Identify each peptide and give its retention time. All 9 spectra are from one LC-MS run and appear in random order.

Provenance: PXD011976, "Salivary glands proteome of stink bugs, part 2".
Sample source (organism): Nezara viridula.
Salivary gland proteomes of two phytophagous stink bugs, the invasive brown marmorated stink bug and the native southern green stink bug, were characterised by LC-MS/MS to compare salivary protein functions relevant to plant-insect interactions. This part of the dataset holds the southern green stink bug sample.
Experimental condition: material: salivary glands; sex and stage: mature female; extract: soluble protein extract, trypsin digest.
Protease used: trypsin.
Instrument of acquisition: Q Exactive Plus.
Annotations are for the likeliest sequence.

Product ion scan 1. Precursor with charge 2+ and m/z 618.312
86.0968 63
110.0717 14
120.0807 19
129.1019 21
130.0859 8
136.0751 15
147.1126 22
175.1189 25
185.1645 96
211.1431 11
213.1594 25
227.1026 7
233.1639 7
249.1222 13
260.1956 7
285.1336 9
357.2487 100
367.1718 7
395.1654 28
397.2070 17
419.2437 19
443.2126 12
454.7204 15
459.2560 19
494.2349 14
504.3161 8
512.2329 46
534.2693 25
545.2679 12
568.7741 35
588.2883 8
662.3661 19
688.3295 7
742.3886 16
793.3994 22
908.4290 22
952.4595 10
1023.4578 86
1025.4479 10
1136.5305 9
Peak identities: 185.1645 (a2), 1023.4578 (y8), 86.0968 (immonium L/I), 512.2329 (y8++), 568.7741 (y9++), 534.2693 (y4), 175.1189 (y1), 213.1594 (b2), 908.4290 (y7), 793.3994 (y6), 662.3661 (y5), 419.2437 (y3), 397.2070 (y6++), 454.7204 (y7++), 443.2126 (b4), 1136.5305 (y9)
Hits:
1) VIDDMKDIMR [high]
Retention time: 27.8 min

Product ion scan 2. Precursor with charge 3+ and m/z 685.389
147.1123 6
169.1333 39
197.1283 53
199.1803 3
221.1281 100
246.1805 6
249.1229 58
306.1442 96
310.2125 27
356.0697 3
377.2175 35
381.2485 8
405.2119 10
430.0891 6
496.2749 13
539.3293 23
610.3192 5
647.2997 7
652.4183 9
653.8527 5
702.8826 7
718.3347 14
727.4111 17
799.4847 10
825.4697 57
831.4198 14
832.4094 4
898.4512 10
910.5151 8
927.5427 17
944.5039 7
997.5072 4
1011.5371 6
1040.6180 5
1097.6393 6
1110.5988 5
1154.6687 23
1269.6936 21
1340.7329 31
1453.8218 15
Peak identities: 221.1281 (a2), 306.1442 (b3), 249.1229 (b2), 825.4697 (y16++), 197.1283 (internal-VP), 169.1333 (internal-VP-CO), 377.2175 (a4), 1340.7329 (y13), 310.2125 (internal-PVI), 539.3293 (y5), 1154.6687 (y11), 1269.6936 (y12), 927.5427 (y8), 727.4111 (y14++), 1453.8218 (y14), 496.2749 (internal-PVIAD), 799.4847 (y7), 405.2119 (b4), 652.4183 (y6), 910.5151 (y8-NH3), 381.2485 (internal-PVIA), 246.1805 (y2), 1097.6393 (y10), 147.1123 (y1), 1040.6180 (y9)
Hits:
1) TFGVPVIADGGIQFIGHVVK [high]
Another precursor seems to contribute: LLADQEDLLVLIADQEQK (3+), giving 647.2997 (y5), 718.3347 (y6), 831.4198 (y7), 898.4512 (b8), 944.5039 (y8), 1011.5371 (b9), 1110.5988 (b10)
Retention time: 54.9 min

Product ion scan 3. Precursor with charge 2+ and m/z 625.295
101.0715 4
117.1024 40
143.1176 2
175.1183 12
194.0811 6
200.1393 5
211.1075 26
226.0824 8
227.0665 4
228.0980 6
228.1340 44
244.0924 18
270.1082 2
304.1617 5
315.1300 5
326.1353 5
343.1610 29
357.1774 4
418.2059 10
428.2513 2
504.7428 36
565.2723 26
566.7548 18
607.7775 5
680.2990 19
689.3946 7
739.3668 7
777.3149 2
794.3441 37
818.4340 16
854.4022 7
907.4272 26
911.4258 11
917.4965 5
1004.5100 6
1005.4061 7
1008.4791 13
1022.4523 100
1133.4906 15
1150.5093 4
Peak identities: 1022.4523 (y8), 228.1340 (b2), 794.3441 (y6), 343.1610 (b3), 907.4272 (y7), 211.1075 (b2-NH3), 565.2723 (y4), 680.2990 (y5), 244.0924 (internal-QD), 566.7548 (y9-H2O++), 1133.4906 (y9-NH3), 175.1183 (y1), 418.2059 (y3), 326.1353 (b3-NH3), 200.1393 (a2), 304.1617 (y2), 1150.5093 (y9), 101.0715 (immonium Q), 357.1774 (internal-QDL), 777.3149 (y6-NH3)
Hits:
1) VQDLNDFNER [high]
Retention time: 21.8 min

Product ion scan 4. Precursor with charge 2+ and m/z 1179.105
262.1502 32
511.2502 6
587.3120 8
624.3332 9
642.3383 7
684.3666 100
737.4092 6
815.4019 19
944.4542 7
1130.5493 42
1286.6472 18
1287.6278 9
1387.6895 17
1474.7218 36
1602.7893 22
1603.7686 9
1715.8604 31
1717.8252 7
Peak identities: 684.3666 (y6), 1130.5493 (y10), 1474.7218 (y14), 262.1502 (y2), 1715.8604 (y16), 1602.7893 (y15), 815.4019 (y7), 1286.6472 (y12), 1387.6895 (y13), 624.3332 (b7-H2O), 587.3120 (y5), 642.3383 (b7), 944.4542 (y8), 737.4092 (b8-H2O), 511.2502 (b6-H2O)
Hits:
1) GTGIAEILQSTGVSVEMPPLDSR [high]
Retention time: 55.6 min

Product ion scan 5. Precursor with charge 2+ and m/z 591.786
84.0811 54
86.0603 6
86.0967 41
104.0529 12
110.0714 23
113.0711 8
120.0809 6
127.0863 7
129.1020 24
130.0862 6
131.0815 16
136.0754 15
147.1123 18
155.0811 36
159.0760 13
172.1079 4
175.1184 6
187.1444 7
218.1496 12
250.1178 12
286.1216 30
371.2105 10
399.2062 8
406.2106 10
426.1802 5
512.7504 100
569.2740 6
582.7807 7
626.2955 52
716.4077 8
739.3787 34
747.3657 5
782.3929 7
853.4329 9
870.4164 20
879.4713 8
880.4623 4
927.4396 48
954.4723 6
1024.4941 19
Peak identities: 512.7504 (y10++), 84.0811 (immonium K-NH3), 626.2955 (y6), 927.4396 (y9), 86.0967 (immonium L/I), 155.0811 (internal-PG), 739.3787 (y7), 286.1216 (internal-PGM), 129.1020 (y1-H2O), 870.4164 (y8), 1024.4941 (y10), 147.1123 (y1), 131.0815 (a2), 136.0754 (immonium Y), 159.0760 (b2), 104.0529 (immonium M), 218.1496 (y2), 406.2106 (y4), 399.2062 (internal-PGMI), 582.7807 (precursor-H2O++), 127.0863 (internal-PG-CO), 569.2740 (y5), 130.0862 (y1-NH3), 426.1802 (b5-H2O)
Hits:
1) GTPGMIGYGMAK [high]
Retention time: 27.5 min

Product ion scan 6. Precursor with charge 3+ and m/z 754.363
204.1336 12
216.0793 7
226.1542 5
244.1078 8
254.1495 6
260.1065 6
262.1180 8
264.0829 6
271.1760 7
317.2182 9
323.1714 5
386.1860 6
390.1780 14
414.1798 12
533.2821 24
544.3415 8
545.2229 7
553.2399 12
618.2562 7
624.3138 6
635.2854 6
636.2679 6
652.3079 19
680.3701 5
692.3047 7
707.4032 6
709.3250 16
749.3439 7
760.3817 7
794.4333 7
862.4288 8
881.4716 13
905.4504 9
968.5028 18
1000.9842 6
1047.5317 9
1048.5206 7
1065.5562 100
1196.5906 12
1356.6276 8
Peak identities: 1065.5562 (y10), 533.2821 (y10++), 652.3079 (b5), 968.5028 (y9), 709.3250 (b6), 390.1780 (b3), 881.4716 (y8), 1196.5906 (y11), 204.1336 (y2), 553.2399 (b4), 414.1798 (internal-GPVC(cam)), 905.4504 (b8), 317.2182 (y3), 544.3415 (y5), 1356.6276 (y12), 262.1180 (b2), 244.1078 (b2-H2O), 1048.5206 (y10-NH3), 794.4333 (y7), 692.3047 (b6-NH3), 254.1495 (internal-VGP), 624.3138 (a5), 260.1065 (internal-VC(cam)), 635.2854 (b5-NH3), 707.4032 (y6)
Hits:
1) FNQYVGPVC(cam)MPSSSYNLLGK [high]
Retention time: 45.5 min

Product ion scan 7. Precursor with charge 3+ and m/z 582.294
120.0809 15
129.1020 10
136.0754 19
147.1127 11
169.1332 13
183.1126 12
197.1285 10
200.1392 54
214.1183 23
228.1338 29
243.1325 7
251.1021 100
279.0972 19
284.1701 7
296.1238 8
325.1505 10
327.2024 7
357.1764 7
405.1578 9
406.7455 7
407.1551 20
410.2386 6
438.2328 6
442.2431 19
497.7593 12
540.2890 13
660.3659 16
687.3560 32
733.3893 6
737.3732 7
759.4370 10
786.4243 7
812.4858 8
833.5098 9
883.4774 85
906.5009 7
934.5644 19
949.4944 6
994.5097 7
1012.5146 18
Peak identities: 251.1021 (a2), 883.4774 (y8), 200.1392 (internal-QV-CO), 687.3560 (y6), 228.1338 (internal-QV), 214.1183 (internal-VN), 407.1551 (b3), 442.2431 (y8++), 279.0972 (b2), 136.0754 (immonium Y), 1012.5146 (y9), 120.0809 (immonium F), 169.1332 (internal-PV-CO), 540.2890 (y5), 497.7593 (y9-H2O++), 147.1127 (y1), 129.1020 (y1-H2O), 197.1285 (internal-PV), 243.1325 (internal-IE), 357.1764 (internal-NIE), 284.1701 (y2), 786.4243 (y7), 994.5097 (y9-H2O), 327.2024 (internal-VNI)
Hits:
1) DYQVNIEPVFANAHK [high]
Another precursor seems to contribute: C(cam)PFVGDISIR (2+), giving 405.1578 (b3), 660.3659 (y6), 759.4370 (y7), 906.5009 (y8)
Retention time: 35.8 min

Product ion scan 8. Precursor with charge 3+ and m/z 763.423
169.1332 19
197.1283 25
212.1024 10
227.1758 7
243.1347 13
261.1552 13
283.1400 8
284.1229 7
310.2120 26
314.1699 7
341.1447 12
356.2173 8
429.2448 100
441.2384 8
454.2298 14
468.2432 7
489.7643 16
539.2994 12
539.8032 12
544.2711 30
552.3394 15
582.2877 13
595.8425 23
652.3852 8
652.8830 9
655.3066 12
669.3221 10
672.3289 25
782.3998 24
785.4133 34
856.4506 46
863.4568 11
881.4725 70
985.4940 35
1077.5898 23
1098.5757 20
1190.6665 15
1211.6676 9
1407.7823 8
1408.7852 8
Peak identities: 429.2448 (y4), 881.4725 (b8), 856.4506 (y8), 985.4940 (y9), 785.4133 (y7), 544.2711 (y5), 310.2120 (internal-IVP), 197.1283 (internal-VP), 672.3289 (y6), 782.3998 (b7), 1077.5898 (b10), 1098.5757 (y10), 169.1332 (internal-VP-CO), 1190.6665 (b11), 552.3394 (internal-PVLLE), 454.2298 (b4), 261.1552 (y2), 243.1347 (internal-EI), 582.2877 (b5), 341.1447 (b3), 655.3066 (y6-NH3), 863.4568 (b8-H2O), 212.1024 (b2), 669.3221 (b6), 1211.6676 (y11), 356.2173 (internal-LLE), 283.1400 (internal-PAN), 1408.7852 (y13 isotope), 1407.7823 (y13), 468.2432 (internal-PEIQ), 227.1758 (internal-LL), 314.1699 (internal-LEA), 284.1229 (internal-DPA)
Hits:
1) NPEIQSIVPVLLEALQDPANK [fairly high]
2) PNEIQSIVPVLLEALQDPANK [very low]
Retention time: 66.7 min

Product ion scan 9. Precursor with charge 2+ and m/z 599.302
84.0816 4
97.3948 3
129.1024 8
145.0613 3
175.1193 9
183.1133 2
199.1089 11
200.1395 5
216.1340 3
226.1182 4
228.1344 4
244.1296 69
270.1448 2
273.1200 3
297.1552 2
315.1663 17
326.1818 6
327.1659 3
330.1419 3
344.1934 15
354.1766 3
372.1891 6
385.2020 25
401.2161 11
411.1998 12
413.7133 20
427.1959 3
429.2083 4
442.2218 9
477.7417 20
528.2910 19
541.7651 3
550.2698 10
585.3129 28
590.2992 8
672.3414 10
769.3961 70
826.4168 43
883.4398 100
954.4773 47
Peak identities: 883.4398 (y9), 769.3961 (y7), 244.1296 (b3), 954.4773 (y10), 826.4168 (y8), 585.3129 (y5), 385.2020 (y7++), 477.7417 (y10++), 413.7133 (y8++), 528.2910 (y4), 315.1663 (b4), 344.1934 (a5), 411.1998 (b6-H2O), 401.2161 (a6), 672.3414 (y6), 175.1193 (y1), 442.2218 (y9++), 590.2992 (precursor-H2O++), 372.1891 (b5), 226.1182 (b3-H2O), 228.1344 (internal-GVA), 429.2083 (b6), 354.1766 (b5-H2O), 145.0613 (b2), 216.1340 (a3), 297.1552 (b4-H2O)
Hits:
1) SGVAGGPSGPQQR [high]
Retention time: 12.5 min